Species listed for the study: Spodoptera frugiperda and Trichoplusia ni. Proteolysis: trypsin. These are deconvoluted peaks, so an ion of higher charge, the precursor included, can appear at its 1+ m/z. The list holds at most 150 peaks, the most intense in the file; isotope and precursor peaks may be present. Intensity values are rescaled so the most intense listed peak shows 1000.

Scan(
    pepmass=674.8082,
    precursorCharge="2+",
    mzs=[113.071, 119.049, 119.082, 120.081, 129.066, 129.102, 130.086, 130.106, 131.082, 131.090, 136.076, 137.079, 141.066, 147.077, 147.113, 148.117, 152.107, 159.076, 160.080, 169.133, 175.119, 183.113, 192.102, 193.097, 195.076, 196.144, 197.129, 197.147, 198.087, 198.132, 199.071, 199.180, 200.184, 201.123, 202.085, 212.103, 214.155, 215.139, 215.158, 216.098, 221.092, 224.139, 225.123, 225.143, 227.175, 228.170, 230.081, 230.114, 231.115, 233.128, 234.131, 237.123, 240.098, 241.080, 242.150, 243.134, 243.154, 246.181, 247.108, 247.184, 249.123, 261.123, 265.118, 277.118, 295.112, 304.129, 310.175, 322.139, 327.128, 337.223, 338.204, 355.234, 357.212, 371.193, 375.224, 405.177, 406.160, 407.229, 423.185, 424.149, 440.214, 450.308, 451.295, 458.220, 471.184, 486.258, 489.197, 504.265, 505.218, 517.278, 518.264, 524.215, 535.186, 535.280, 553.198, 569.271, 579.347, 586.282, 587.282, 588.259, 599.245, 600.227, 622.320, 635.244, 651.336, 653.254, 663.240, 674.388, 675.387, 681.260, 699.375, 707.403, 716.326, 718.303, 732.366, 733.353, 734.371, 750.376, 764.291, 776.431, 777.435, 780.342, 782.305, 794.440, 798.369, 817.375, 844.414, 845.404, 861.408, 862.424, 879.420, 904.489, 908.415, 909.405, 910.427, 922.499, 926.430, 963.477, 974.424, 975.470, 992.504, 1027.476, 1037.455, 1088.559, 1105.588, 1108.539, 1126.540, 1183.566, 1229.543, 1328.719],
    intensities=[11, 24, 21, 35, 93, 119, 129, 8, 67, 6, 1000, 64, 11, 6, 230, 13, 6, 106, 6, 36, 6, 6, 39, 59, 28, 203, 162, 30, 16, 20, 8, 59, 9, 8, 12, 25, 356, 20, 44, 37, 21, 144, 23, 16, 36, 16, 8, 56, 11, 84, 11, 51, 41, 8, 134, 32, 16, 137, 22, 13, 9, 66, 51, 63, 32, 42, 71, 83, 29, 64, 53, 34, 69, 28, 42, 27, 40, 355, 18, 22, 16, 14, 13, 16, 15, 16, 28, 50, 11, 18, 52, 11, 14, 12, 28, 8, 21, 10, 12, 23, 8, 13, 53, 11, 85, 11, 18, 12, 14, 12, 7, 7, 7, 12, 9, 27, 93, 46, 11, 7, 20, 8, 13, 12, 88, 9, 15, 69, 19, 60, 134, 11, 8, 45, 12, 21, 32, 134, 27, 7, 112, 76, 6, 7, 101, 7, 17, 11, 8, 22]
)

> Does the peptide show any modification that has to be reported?
Modified: yes (oxidation on M6).

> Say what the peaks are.
ion	m/z
y1	147.113
y2	246.181
y3	375.224
y4	504.265
y5	651.336
y6	798.369
y7	926.430
y8	1027.476
b2	159.076
b3	322.139
b4	423.185
y1-H2O	129.102
y1-NH3	130.086
y2-H2O	228.170
y3-H2O	357.212
y4-H2O	486.258
y6-CH4SO	734.371
y7-CH4SO	862.424
y7-H2O	908.415
y7-NH3	909.405
y8-CH4SO	963.477
y9-CH4SO	1126.540
y10-CH4SO	1183.566
y10-H2O	1229.543
b2-H2O	141.066
b3-H2O	304.129
b4-H2O	405.177
b6-NH3	681.260
a2	131.082
int FEE	406.160
int TQM(+15.99)F	524.215
int M(+15.99)FEE	553.198
imm. F	120.081
imm. Y	136.076
y1-H2O iso1	130.106
y1-NH3 iso1	131.090
imm. Y iso1	137.079
y1 iso1	148.117
b2 iso1	160.080
y2 iso1	247.184

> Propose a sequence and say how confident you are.
TGYTQM(+15.99)FEEVK
Confidence: 99%

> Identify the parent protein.
Replication protein A subunit (SFRICE_006183, A0A2H1WY01, Spodoptera frugiperda), residues 540 to 550; it is shared, with other genes numbering 1.

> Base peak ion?
It is imm. Y at m/z 136.076: the immonium ion of tyrosine.